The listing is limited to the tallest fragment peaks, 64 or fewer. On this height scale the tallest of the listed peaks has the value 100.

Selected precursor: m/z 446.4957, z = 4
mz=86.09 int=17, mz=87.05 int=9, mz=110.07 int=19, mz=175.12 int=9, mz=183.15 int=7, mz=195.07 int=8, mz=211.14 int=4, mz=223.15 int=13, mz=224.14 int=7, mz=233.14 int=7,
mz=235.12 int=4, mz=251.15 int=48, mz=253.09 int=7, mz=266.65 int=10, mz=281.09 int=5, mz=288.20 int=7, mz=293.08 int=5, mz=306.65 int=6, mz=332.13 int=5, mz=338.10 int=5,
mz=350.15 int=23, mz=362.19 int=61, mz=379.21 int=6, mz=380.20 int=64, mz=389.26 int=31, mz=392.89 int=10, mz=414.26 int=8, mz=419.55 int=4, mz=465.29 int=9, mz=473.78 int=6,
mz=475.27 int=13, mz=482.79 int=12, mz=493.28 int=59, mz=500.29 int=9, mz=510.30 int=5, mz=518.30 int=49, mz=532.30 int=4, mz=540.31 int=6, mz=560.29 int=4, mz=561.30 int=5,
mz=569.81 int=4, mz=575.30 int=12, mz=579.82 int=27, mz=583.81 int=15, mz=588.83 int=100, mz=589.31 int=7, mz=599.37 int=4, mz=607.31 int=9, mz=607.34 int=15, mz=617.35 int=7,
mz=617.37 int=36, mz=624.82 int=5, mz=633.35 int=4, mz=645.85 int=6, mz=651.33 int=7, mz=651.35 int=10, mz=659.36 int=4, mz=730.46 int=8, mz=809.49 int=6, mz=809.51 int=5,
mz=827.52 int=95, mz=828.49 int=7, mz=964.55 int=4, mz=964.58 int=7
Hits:
* HLEINPDHPIVETLR (0.99)
Molecular formula: C79H127N23O24
Precursor error: +6.3 ppm
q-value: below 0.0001
Source protein: Heat shock protein HSP 90-beta (HSP90AB1, P08238)
Protein positions: 625-639
Protein's organism: Homo sapiens
Measured neutral mass: 1781.954 Da
Stretches of unproven order: H1-L2
Explained peaks: 588.83 [y10^2+] | 827.52 [y7] | 380.20 [b3] | 362.19 [b3-18] | 493.28 [b4] | 518.30 [y4] | 251.15 [b2] | 617.37 [y5] | 389.26 [y3] | 579.82 [y10-18^2+] | 350.15 [int(PDH)] | 110.07 [immonium H] | 86.09 [immonium L/I] | 607.34 [b5] | 583.81 [b10^2+] | 475.27 [b4-18] | 223.15 [a2] | 482.79 [y8^2+] | 575.30 [b10-17^2+] | 392.89 [y10^3+] | 500.29 [y4-18] | 175.12 [y1] | 465.29 [a4] | 730.46 [y6] | 414.26 [y7^2+] | 288.20 [y2] | 589.31 [b5-18] | 233.14 [b2-18] | 540.31 [y9^2+] | 645.85 [y11^2+] | 473.78 [y8-18^2+] | 809.49 [y7-18] | 624.82 [b11-17^2+] | 560.29 [int(PDHPI)] | 633.35 [b11^2+] | 599.37 [y5-18] | 964.55 [y8] | 235.12 [int(HP)] | 659.36 [int(PDHPIV)]

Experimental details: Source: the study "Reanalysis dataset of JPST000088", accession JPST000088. Source species: Homo sapiens. Raw data were re-searched with three search engines and a combined score under target-decoy FDR control. Runs are repeated analyses of the same fibroblast line, with no experimental groups. Enzymatic digestion was performed using trypsin. Instrument used: TripleTOF 5600.